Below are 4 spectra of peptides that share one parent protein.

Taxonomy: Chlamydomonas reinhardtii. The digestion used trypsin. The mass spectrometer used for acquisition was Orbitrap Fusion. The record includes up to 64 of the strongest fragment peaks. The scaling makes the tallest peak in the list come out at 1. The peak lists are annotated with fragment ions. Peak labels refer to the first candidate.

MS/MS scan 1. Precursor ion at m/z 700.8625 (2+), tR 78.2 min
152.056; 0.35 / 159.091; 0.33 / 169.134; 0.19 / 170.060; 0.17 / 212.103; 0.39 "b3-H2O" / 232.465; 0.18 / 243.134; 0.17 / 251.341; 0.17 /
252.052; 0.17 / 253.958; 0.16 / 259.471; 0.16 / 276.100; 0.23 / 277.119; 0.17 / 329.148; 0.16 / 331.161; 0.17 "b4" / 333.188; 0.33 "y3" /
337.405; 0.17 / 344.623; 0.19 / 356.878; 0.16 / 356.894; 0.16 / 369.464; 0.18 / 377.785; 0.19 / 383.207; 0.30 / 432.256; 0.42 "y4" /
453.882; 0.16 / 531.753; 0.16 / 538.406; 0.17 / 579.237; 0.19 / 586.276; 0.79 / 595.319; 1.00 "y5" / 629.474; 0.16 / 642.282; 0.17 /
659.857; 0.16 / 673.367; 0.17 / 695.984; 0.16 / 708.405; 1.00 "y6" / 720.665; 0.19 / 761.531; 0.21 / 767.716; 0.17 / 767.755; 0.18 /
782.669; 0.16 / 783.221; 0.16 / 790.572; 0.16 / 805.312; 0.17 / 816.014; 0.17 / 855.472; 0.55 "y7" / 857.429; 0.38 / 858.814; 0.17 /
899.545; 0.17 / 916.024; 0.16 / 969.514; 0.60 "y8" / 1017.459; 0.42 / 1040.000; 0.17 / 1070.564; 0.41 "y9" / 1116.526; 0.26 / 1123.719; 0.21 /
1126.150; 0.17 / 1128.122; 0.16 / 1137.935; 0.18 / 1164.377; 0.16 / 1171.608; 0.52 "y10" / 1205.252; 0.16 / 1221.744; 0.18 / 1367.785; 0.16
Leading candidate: ASATTNFLYVSAR - near certain

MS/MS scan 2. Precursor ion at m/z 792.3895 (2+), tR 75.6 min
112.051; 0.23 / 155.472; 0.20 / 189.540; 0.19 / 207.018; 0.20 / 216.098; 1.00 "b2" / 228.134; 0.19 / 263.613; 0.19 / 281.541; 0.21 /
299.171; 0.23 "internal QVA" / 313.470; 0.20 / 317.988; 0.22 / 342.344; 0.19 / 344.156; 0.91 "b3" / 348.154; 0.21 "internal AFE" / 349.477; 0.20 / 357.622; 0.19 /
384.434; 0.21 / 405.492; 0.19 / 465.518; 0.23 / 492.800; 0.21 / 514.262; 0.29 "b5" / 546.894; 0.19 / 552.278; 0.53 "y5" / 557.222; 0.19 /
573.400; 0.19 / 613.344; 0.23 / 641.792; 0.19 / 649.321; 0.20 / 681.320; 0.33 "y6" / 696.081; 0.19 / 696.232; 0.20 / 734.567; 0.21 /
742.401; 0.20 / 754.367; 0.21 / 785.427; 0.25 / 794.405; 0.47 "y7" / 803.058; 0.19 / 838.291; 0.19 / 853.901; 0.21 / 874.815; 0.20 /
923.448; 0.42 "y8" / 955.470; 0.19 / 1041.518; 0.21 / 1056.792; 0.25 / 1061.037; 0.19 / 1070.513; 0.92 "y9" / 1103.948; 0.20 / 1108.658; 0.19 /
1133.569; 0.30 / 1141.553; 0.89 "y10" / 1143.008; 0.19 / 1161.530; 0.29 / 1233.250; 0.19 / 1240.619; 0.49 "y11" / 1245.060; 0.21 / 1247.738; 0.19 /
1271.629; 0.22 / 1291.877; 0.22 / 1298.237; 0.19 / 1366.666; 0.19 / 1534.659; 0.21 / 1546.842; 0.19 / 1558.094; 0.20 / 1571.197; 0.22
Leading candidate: SQQVAFELEGANYK - near certain

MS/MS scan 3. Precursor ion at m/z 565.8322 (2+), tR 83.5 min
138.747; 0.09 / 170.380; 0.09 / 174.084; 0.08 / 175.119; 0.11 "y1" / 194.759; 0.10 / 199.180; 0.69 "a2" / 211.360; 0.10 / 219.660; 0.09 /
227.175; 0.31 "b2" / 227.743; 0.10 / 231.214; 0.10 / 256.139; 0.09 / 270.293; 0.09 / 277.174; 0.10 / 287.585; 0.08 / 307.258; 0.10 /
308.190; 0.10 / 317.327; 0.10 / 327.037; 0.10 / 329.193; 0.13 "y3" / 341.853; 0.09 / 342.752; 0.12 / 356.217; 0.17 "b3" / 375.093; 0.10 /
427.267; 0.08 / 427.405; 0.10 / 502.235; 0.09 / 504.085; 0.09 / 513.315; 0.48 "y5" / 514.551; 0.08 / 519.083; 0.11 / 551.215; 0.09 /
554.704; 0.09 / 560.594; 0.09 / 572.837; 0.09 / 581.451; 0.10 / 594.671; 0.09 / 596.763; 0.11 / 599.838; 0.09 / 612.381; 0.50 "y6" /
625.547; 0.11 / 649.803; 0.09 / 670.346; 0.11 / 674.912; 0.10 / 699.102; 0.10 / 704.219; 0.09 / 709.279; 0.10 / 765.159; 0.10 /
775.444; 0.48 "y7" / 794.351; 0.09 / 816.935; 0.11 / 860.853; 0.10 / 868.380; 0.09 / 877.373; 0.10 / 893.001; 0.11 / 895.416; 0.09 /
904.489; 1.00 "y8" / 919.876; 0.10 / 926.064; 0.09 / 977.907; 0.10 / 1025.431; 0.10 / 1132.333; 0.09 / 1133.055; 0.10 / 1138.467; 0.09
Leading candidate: LLEYVAIGPR - near certain

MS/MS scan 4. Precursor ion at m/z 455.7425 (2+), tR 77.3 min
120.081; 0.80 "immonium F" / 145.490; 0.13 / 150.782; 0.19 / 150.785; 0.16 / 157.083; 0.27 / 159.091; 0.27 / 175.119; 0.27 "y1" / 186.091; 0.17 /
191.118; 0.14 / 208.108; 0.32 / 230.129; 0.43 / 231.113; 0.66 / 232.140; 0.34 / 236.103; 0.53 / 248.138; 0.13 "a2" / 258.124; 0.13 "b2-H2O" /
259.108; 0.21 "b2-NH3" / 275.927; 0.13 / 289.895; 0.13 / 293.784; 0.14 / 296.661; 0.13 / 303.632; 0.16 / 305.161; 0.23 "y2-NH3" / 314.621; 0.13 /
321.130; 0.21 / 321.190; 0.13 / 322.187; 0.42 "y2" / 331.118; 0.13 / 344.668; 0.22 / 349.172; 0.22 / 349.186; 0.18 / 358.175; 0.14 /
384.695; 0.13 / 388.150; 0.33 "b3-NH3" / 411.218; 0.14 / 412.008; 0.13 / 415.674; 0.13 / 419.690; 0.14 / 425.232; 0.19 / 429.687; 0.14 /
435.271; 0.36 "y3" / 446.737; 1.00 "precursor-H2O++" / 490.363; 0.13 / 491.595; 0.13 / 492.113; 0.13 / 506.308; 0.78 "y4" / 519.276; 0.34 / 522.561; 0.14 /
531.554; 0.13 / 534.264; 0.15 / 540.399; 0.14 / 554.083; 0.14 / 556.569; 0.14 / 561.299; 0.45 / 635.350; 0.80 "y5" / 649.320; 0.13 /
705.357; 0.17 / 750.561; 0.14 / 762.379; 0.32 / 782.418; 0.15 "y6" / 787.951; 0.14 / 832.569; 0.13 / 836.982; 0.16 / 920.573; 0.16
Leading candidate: QFEAIFR - near certain

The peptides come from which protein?
Vesicle-fusing ATPase (CHLRE_10g461250v5, A8I175).

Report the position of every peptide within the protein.
ASATTNFLYVSAR (13-25), SQQVAFELEGANYK (125-138), QFEAIFR (208-214), LLEYVAIGPR (587-596).

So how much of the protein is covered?
6%, that is 44 of 719 residues.